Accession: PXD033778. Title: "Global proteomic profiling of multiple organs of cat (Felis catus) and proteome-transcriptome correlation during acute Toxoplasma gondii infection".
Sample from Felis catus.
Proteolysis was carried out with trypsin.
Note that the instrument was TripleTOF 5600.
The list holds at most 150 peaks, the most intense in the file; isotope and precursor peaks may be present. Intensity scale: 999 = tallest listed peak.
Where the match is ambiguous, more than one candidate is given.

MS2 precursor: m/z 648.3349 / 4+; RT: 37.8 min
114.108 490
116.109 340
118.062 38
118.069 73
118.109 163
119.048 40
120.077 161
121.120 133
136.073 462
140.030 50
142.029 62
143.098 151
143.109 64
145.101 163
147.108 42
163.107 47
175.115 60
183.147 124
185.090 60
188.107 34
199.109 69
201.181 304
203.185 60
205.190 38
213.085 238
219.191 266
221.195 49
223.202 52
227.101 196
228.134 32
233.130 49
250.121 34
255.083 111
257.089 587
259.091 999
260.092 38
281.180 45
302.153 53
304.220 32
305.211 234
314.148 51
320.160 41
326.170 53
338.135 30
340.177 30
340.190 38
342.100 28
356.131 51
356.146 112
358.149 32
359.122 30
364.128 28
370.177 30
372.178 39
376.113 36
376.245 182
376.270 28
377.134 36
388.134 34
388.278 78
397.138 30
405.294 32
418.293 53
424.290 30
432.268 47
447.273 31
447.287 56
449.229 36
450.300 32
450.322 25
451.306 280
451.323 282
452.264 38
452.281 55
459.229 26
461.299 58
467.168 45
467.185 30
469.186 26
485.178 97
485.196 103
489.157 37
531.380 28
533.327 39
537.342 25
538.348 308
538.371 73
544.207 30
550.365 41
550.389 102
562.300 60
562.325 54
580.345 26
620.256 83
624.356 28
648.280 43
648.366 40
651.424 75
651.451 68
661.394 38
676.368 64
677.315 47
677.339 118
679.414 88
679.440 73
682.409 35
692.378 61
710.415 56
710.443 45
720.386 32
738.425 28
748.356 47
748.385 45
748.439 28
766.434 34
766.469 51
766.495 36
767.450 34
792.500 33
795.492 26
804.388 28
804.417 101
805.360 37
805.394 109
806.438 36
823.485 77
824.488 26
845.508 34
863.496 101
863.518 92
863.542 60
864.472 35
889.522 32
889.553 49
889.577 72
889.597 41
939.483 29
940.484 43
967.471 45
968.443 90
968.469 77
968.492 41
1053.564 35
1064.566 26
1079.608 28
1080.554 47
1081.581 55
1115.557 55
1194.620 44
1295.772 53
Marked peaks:
reporter ion	114.108
immonium Y	136.073
reporter ion	116.109
y_1	451.323
whole tag	305.211
b_1	376.245
reporter ion	118.109
reporter ion	121.120
y_2	550.389
b_6	804.417
y_3	679.440
y_5	889.577
b_4	676.368
b_2	447.287
b_7	967.471
a_4	648.366
a_3	533.327
a_7	939.483
Suggested sequence: (itraq8)-AANDAGYFNNEMVPIEVK(itraq8) - 90%
Formula: C101[13C]14H180N28[15N]2O35S; Calculated mass: 2589.3358 Da; Precursor mass error: -9.8 ppm; Cleavages seen: 9 of 17; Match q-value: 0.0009; Source protein: Acetyl-CoA acyltransferase 2 (ACAA2, A0ABI7Y556); Location: 192-209; Order taken from the database: N3-D4, A5-G6, F8-V13, P14-I15